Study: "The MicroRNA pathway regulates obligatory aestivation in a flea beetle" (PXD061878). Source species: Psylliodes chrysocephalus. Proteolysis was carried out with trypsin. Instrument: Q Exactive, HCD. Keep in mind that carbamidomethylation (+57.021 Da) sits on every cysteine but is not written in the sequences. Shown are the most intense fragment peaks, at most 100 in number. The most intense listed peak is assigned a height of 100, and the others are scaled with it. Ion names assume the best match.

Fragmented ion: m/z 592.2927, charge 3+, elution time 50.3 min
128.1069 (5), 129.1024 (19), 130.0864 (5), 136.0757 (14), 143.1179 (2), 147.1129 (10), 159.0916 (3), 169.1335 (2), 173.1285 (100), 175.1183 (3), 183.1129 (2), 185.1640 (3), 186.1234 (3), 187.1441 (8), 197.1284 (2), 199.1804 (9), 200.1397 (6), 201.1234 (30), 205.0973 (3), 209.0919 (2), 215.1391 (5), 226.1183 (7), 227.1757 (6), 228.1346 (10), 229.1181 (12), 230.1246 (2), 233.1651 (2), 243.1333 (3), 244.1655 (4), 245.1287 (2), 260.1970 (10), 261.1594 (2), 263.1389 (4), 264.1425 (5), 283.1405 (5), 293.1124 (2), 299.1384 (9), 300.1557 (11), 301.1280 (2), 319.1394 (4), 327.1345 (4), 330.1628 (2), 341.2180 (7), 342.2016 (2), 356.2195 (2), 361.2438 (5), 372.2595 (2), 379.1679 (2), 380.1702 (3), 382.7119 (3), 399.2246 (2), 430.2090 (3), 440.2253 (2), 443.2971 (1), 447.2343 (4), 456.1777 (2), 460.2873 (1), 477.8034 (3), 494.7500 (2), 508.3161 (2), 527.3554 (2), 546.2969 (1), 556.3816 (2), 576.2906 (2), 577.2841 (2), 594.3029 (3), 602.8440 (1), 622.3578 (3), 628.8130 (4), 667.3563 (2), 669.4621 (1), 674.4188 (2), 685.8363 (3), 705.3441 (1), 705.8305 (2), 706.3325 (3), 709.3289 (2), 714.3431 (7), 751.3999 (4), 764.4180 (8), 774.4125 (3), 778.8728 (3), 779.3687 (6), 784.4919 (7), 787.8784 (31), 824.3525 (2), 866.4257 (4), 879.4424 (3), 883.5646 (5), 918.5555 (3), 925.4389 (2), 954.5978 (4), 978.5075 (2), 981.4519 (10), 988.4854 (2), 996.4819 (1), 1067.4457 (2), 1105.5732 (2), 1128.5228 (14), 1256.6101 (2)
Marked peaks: 173.1285 is a2, 787.8784 is y13 2+, 201.1234 is b2, 129.1024 is y1-H2O, 1128.5228 is y9, 981.4519 is y8, 147.1129 is y1, 260.1970 is y2, 187.1441 is int. TL-CO, 714.3431 is y12 2+, 779.3687 is y13-NH3 2+, 215.1391 is int. TL, 361.2438 is y3, 130.0864 is y1-NH3, 319.1394 is int. FGN, 866.4257 is y7, 628.8130 is y10 2+, 751.3999 is y6, 447.2343 is int. FGNK, 622.3578 is y5, 778.8728 is y13-H2O 2+, 685.8363 is y11 2+, 205.0973 is int. FG, 706.3325 is y12-NH3 2+ iso1, 705.8305 is y12-NH3 2+, 233.1651 is int. IF-CO, 261.1594 is int. IF, 508.3161 is y4, 197.1284 is int. TL-H2O, 1256.6101 is y10, 183.1129 is b2-H2O, 705.3441 is y12-H2O 2+
Putative peptide: SIFGNKFDDENFTLK (confidence 0.99)
Modified residues: none; Molecular formula: C81H119N19O26; Calculated mass: 1773.8574 Da; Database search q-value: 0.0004; Measured neutral mass: 1773.856 Da; Order taken from the database: S1-I2